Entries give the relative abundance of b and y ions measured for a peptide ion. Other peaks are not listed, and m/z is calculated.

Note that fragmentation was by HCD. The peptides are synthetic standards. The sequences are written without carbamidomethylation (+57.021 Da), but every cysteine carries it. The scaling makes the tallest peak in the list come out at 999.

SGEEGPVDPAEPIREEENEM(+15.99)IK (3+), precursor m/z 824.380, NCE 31
145.061	140	b2
147.113	50	y1
260.197	40	y2
274.103	220	b3
403.146	70	b4
407.232	40	y3
460.167	50	b5
536.275	10	y4
650.318	20	y5
656.289	10	b7
702.345	120	y11++
766.867	20	y12++
771.316	20	b8
779.360	30	y6
802.385	40	y13++
850.912	999	y14++
908.425	230	y15++
957.959	50	y16++
1006.486	270	y17++
1034.996	290	y18++
1099.518	70	y19++
1403.683	20	y11
1700.816	20	y14

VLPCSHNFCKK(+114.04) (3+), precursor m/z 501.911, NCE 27
213.160	100	b2
261.156	40	y1
389.251	20	y2
517.745	20	y7++
549.281	90	y3
597.761	80	y8++
646.287	999	y9++
696.350	20	y4
702.829	30	y10++
810.393	20	y5
947.452	20	y6
1034.484	40	y7

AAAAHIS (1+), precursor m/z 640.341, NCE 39
143.081	110	b2
214.119	400	b3
285.156	729	b4
356.193	859	y3
427.230	999	y4
498.267	789	y5
569.304	150	y6

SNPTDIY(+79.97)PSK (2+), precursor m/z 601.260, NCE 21
202.082	140	b2
331.198	30	y3
400.183	10	b4
500.723	999	y8++
515.210	10	b5
557.744	20	y9++
574.227	50	y4
628.294	10	b6
687.311	30	y5
802.338	40	y6
871.323	10	b7
903.386	30	y7
1000.439	240	y8

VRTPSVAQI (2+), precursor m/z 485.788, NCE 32
132.102	160	y1
256.177	30	b2
260.160	70	y2
271.158	10	b5++
320.692	40	b6++
331.198	10	y3
356.211	100	b7++
357.224	50	b3
541.309	310	b5
640.378	999	b6
711.415	779	b7
839.473	350	b8

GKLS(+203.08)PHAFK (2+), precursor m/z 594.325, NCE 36
147.113	170	y1
186.124	340	b2
299.208	90	b3
365.218	220	y3
502.277	200	y4
599.330	999	y5
686.372	509	b5

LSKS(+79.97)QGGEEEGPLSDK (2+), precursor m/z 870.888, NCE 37
147.113	330	y1
201.123	80	b2
262.140	400	y2
329.218	210	b3
349.172	839	y3
462.256	80	y4
559.309	609	y5
616.330	999	y6
745.373	340	y7
874.415	230	y8
1003.458	80	y9
1060.479	260	y10
1117.501	519	y11
1245.559	140	y12
1412.558	50	y13

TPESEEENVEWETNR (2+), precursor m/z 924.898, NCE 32
175.119	300	y1
199.108	969	b2
289.162	130	y2
328.150	440	b3
390.210	559	y3
415.182	240	b4
519.252	460	y4
544.225	230	b5
673.268	180	b6
705.331	949	y5
802.310	140	b7
834.374	999	y6
874.374	260	y14++
933.442	490	y7
1015.421	90	b9
1047.485	699	y8
1144.464	40	b10
1176.528	709	y9
1305.571	759	y10
1434.613	380	y11
1459.586	20	b12
1521.645	869	y12
1650.688	340	y13
1747.741	30	y14

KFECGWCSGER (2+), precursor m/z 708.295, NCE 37
175.119	322	y1
276.171	129	b2
304.162	32	y2
361.183	86	y3
405.213	75	b3
448.215	183	y4
506.192	32	y8++
565.244	21	b4
608.246	301	y5
622.265	11	b5
794.325	204	y6
808.345	32	b6
851.346	590	y7
1011.377	859	y8
1140.420	999	y9
1287.488	827	y10

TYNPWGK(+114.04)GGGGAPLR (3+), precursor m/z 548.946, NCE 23
265.118	230	b2
314.182	10	y7++
342.693	20	y8++
379.161	100	b3
385.256	60	y3
456.293	10	y4
463.762	40	y9++
476.214	10	b4
481.230	20	b7++
492.273	100	y10++
513.314	30	y5
570.336	50	y6
585.312	100	y11++
627.357	60	y7
633.839	999	y12++
684.379	140	y8
690.860	789	y13++
719.315	10	b6
772.392	40	y14++
961.453	10	b7
983.538	40	y10

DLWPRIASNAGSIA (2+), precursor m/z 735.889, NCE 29
203.139	717	y2
229.118	222	b2
290.171	50	y3
347.193	71	y4
415.198	353	b3
418.230	61	y5
512.250	141	b4
527.277	182	b9++
528.793	141	y11++
562.796	282	b10++
591.307	293	b11++
621.833	61	y12++
634.823	323	b12++
668.352	262	b5
691.365	50	b13++
781.436	111	b6
852.473	323	b7
939.505	161	b8
1053.548	373	b9
1056.580	757	y11
1124.585	282	b10
1181.606	343	b11
1242.659	50	y12
1268.638	999	b12

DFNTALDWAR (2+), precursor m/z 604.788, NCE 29
175.119	110	y1
246.156	120	y2
263.103	380	b2
377.146	140	b3
432.235	450	y3
478.193	140	b4
547.262	539	y4
549.230	50	b5
660.346	999	y5
731.383	959	y6
832.431	619	y7
946.474	699	y8

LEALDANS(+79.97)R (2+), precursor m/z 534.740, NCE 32
175.119	130	y1
243.134	999	b2
314.171	450	b3
342.117	10	y2
378.158	30	y6++
427.255	10	b4
456.160	30	y3
527.197	190	y4
642.224	360	y5
755.308	170	y6
826.345	490	y7
955.388	60	y8

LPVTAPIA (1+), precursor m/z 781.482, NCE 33
203.139	60	y2
211.144	759	b2
300.192	999	y3
310.213	240	b3
371.229	180	y4
411.260	370	b4
472.277	50	y5
482.297	509	b5
579.350	90	b6
668.398	90	y7
692.434	50	b7